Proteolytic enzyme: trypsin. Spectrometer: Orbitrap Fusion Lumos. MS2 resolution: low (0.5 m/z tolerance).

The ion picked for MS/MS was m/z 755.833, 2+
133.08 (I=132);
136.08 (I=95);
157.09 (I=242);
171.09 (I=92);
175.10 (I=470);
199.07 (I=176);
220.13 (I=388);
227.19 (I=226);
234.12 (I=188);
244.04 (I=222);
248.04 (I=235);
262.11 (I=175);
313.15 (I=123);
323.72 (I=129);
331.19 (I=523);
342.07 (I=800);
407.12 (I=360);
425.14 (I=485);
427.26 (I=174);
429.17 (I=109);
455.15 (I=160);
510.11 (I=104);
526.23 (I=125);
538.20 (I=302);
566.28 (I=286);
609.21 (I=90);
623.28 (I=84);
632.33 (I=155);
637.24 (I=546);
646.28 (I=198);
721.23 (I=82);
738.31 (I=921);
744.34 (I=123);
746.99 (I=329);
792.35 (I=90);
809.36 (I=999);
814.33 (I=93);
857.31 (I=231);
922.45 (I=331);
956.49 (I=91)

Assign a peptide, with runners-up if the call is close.
#1 C(cam)SPEDLATAYNNR, 99%

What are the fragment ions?
ion	m/z
a1	133.08
imm Y	136.08
y1-H2O	157.09
y1	175.10
a2	220.13
b2	248.04
y4	566.28
y11-H2O^2+	623.28
y11^2+	632.33
y5	637.24
y6	738.31
precursor-H2O^2+	746.99
y7-NH3	792.35
y7	809.36
y8	922.45

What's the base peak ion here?
m/z 809.36 is due to y7, that is, the last 7 residues (ATAYNNR), charge 1+.

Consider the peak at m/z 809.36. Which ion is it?
mz=809.36; ion=y7; description=the last 7 residues (ATAYNNR), charge 1+

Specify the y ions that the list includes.
y1, y4, y5, y6, y7, y8 and y11.

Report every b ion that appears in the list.
b2.